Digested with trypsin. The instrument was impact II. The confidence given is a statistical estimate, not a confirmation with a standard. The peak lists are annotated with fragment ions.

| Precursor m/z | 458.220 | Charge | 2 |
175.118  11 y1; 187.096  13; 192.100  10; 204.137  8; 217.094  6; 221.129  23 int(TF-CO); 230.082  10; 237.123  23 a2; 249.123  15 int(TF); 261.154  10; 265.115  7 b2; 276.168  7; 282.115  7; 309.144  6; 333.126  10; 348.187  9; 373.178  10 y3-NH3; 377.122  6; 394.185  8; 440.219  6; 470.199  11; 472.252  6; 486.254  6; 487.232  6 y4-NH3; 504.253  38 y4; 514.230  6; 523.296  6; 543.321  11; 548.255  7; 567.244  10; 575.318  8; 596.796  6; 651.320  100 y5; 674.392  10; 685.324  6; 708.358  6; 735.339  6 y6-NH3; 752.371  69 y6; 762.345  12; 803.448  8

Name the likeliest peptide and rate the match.
YTFNQSR (strong, 95%)